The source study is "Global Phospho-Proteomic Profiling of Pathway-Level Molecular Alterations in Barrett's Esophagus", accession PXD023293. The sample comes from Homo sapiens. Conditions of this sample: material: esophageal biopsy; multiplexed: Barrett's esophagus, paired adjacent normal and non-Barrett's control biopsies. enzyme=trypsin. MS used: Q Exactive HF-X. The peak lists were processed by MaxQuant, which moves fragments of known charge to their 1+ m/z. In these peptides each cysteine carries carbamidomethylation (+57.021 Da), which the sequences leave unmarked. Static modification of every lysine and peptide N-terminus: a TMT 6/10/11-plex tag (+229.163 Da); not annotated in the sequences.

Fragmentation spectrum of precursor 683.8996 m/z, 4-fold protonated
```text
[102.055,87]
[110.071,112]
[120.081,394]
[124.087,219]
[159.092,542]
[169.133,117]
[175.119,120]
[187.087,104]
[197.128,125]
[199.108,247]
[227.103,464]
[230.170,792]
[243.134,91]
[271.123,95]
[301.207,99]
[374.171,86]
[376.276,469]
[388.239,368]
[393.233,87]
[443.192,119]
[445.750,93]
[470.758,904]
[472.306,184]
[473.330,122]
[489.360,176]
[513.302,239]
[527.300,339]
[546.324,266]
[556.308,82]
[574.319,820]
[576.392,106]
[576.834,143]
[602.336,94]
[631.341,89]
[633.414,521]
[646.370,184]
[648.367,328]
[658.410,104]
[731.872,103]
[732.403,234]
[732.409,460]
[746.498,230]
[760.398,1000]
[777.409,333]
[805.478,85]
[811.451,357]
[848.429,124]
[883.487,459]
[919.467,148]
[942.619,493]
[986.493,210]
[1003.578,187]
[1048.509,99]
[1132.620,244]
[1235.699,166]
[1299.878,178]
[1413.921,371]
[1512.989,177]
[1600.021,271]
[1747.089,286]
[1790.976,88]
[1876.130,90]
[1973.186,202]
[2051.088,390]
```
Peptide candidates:
1. ASWWPEFSVNKPVIGSLK | almost certain
Precursor error: +0.8 ppm; Matched intensity: 60%; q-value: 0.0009
Labelled peaks: b4 (760.398); b3 (574.319); intact tag (230.170); Imm-W (159.092); y4 (633.414); y7 (942.619); y1 (376.276); int(PE) (227.103); Imm-F (120.081); y9 (1413.921); b2 (388.239); y12 (1747.089); y11 (1600.021); a3 (546.324); int(PE-CO) (199.108); a4 (732.403); y5 (746.498); b6 (986.493); y14 (1973.186); int(NK) (472.306); y8 (1299.878); y10 (1512.989); y2 (489.360); int(PV) (197.128); int(PV-CO) (169.133); y3 (576.392); int(SVNK) (658.410); b1 (301.207); y13 (1876.130); b11 (1790.976); Imm-E (102.055); int(PEF) (374.171); b3-H2O (556.308)